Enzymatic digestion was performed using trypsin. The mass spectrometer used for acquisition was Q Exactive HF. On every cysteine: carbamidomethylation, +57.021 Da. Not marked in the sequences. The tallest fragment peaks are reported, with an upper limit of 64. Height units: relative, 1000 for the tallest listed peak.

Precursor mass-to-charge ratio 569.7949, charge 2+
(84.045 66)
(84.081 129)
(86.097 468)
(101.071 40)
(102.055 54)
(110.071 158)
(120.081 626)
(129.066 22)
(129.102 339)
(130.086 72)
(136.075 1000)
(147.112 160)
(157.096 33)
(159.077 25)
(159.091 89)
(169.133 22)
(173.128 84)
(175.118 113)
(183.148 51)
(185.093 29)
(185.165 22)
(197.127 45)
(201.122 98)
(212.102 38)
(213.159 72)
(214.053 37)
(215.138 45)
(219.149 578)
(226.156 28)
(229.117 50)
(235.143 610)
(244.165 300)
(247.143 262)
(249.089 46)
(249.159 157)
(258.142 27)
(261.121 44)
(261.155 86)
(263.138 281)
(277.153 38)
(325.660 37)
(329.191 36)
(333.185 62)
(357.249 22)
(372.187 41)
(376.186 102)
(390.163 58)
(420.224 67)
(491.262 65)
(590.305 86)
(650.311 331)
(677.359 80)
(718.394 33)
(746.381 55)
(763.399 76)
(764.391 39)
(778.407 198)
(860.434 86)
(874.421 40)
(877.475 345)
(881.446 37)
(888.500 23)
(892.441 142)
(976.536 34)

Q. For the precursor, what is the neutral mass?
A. 1137.575 Da. Working: subtract the proton mass 1.00728 from the m/z, then multiply by 2.

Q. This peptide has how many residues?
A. Its length is 9 residues.

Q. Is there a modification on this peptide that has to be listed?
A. No.

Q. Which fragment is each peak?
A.
- 147.11: y1 +K
- 261.16: y2 +N
- 650.31: y5 +PYE
- 325.66: y5²⁺
- 763.40: y6 +L
- 892.44: y7 +E
- 247.14: b2 +FV
- 376.19: b3 +E
- 129.10: y1-H2O
- 130.09: y1-NH3
- 372.19: y3-H2O
- 874.42: y7-H2O
- 219.15: a2
- 201.12: int VE-CO
- 229.12: int VE
- 261.12: int PY
- 390.16: int PYE
- 84.05: E-H2O immonium
- 84.08: K-NH3 immonium
- 86.10: L/I immonium
- 102.06: E immonium
- 120.08: F immonium
- 136.08: Y immonium

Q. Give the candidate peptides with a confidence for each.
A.
#1 FVELPYENK | almost certain

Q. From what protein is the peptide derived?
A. Serpin domain-containing protein (A0A7M7IUW1), residues 241 to 249; the same sequence is also encoded elsewhere (other genes: 17).